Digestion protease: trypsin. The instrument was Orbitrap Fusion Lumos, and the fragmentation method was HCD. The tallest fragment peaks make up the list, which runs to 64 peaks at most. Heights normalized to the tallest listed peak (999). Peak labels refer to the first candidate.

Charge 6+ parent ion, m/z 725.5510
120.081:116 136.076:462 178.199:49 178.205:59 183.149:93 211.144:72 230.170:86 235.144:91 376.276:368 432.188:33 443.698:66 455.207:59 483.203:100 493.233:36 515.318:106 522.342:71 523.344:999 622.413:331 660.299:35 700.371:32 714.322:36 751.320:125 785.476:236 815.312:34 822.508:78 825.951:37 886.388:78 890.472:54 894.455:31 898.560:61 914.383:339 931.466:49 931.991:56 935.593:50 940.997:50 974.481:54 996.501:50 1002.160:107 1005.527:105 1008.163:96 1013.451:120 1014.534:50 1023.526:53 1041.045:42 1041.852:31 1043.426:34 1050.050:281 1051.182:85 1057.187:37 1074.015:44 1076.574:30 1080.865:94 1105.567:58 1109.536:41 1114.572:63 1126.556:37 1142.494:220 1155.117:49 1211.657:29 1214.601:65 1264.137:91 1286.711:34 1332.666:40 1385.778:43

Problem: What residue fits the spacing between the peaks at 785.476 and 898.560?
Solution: With a residue mass of 113.084, leucine or isoleucine (L/I) matches the gap of 113.084.

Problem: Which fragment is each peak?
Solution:
- 120.081: Imm-F
- 136.076: Imm-Y
- 183.149: internal PI-CO
- 211.144: internal PI
- 230.170: cleaved tag
- 376.276: y1
- 432.188: internal PGNY
- 455.207: a4
- 483.203: b4
- 523.344: y2
- 622.413: y3
- 660.299: internal PGNYVE
- 751.320: b7
- 785.476: y4
- 886.388: a8
- 898.560: y5
- 914.383: b8
- 931.466: b26+++
- 974.481: b27+++
- 1008.163: b28+++
- 1013.451: b9
- 1057.187: b29+++
- 1074.015: b20++
- 1080.865: b30+++
- 1109.536: b21++
- 1142.494: b10
- 1214.601: b23++
- 1264.137: b24++
- 1332.666: b25++

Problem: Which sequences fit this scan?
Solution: VMDHPGNYVEPTIVTGLAHDAPIVHQETFAPILYVFK(tmt)
Match probability: 0.99

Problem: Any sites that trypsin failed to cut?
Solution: The peptide contains none.